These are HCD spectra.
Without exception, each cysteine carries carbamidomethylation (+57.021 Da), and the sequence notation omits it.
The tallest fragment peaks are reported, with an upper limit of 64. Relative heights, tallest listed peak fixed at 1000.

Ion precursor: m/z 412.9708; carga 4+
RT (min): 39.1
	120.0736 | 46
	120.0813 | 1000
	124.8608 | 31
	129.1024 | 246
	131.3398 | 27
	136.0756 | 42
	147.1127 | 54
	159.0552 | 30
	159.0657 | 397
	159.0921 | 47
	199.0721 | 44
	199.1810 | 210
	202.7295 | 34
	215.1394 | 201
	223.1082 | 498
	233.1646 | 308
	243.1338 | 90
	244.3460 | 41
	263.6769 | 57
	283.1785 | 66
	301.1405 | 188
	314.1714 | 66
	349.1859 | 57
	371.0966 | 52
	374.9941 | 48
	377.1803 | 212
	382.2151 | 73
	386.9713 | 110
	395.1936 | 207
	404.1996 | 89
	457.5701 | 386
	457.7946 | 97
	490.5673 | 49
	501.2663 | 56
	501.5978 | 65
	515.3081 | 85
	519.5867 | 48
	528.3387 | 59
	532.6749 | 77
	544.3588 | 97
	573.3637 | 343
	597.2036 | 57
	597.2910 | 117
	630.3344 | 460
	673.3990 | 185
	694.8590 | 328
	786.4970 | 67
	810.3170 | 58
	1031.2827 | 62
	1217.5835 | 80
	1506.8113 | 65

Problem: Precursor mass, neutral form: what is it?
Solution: 1647.854 Da [(m/z − 1.00728) × 4].

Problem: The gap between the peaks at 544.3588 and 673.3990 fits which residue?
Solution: Here the gap is 129.0402, a match for glutamate (E) with its residue mass of 129.0426.

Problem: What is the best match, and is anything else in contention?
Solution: FLEDDDKLEQIRK
Posterior probability: 99%

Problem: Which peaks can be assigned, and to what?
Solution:
120.08 imm. F
129.10 y(1)-18
147.11 y(1)
233.16 a(2)
382.22 y(9)^3+
457.79 y(7)^2+
501.27 y(12)^3+
501.60 y(12)^3+ isotope
515.31 y(8)^2+
544.36 y(4)
630.33 y(10)^2+
673.40 y(5)
694.86 y(11)^2+
786.50 y(6)

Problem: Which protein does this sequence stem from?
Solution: Tryptophan--tRNA ligase, cytoplasmic (WARS1, P23381), residues 406 to 418.

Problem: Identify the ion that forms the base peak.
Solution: The signal at m/z 120.0813 corresponds to imm. F, namely the immonium ion of phenylalanine.

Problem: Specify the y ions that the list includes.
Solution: y1, y4, y5, y6, y7, y8, y9, y10, y11 and y12.

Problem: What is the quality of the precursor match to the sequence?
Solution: Against the calculated m/z of 412.9690, the error is +4.4 ppm.